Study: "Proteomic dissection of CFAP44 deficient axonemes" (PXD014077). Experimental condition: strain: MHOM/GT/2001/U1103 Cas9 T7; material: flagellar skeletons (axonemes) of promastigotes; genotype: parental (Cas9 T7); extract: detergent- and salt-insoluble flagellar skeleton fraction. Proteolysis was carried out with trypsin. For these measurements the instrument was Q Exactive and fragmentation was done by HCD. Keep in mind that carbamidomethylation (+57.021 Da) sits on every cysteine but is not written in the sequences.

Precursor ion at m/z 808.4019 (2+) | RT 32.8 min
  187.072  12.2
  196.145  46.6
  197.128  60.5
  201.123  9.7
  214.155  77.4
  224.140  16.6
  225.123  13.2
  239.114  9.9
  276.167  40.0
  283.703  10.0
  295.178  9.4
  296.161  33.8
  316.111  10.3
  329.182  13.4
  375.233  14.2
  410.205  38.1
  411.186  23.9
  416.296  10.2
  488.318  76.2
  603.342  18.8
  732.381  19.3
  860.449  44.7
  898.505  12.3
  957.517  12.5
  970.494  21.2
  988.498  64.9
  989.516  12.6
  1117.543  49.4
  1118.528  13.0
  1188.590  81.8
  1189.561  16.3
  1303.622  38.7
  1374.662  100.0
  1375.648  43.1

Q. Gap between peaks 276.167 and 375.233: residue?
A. The distance between the peaks is 99.066, which fits the residue mass of valine (V), 99.068.

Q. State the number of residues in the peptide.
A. 14 residues.

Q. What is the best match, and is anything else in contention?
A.
1. QLADAEQQEDIVTR (prob. 99%)

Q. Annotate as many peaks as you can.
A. 276.167 [y2], 375.233 [y3], 488.318 [y4], 603.342 [y5], 732.381 [y6], 860.449 [y7], 988.498 [y8], 1117.543 [y9], 1188.590 [y10], 1303.622 [y11], 1374.662 [y12], 970.494 [y8-H2O], 224.140 [b2-H2O], 225.123 [b2-NH3], 295.178 [b3-H2O], 296.161 [b3-NH3], 410.205 [b4-H2O], 411.186 [b4-NH3], 214.155 [a2], 187.072 [int AD], 201.123 [int VT], 316.111 [int DAE]

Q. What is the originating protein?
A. Nucleolar protein (LMXM_30_0190, E9B1G7), residues 136 to 149.

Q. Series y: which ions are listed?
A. y2, y3, y4, y5, y6, y7, y8, y9, y10, y11 and y12.

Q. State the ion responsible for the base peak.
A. Ion: y12. m/z: 1374.662. Corresponds to the last 12 residues (ADAEQQEDIVTR), charge 1+.